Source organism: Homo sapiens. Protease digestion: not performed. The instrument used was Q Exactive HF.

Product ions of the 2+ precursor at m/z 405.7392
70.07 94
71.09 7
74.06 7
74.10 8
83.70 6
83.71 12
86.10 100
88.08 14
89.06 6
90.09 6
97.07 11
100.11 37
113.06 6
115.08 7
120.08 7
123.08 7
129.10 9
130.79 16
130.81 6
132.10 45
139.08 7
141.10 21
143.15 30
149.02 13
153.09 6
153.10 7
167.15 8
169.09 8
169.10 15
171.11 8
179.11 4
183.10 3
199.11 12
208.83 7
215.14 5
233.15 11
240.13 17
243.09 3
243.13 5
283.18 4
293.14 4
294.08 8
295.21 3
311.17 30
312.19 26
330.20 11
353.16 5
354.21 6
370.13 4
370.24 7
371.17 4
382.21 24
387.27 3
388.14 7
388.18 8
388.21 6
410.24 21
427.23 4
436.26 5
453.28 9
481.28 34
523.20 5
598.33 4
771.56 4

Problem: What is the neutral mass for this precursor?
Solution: Subtract 1.00728 from the m/z and multiply the result by 2: 809.464 Da.

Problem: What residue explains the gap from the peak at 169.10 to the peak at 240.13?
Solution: Gap of 71.03 observed, consistent with residue mass 71.04 for alanine (A).

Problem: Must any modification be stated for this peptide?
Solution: Modifications to report: none.

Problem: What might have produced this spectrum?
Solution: APAAAVPTL
Match probability: 0.99
Alternative assignments: n/a

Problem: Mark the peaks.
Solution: 70.07 -> imm. P, 74.06 -> imm. T, 86.10 -> imm. L/I, 132.10 -> y1, 141.10 -> a2, 169.10 -> b2, 171.11 -> int AV, 199.11 -> int PT, 215.14 -> y2-H2O, 233.15 -> y2, 240.13 -> b3, 283.18 -> a4, 311.17 -> b4, 312.19 -> y3-H2O, 330.20 -> y3, 354.21 -> a5, 382.21 -> b5, 410.24 -> int PAAAV, 453.28 -> a6, 481.28 -> b6

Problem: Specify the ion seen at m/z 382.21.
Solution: m/z 382.21 = b5; the first 5 residues (APAAA), charge 1+.

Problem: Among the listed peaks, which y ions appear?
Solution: y1, y2 and y3.

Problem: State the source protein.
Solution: Cyclin-D1-binding protein 1 (CCNDBP1, O95273), residues 6 to 14.

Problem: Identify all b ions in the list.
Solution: b2, b3, b4, b5 and b6.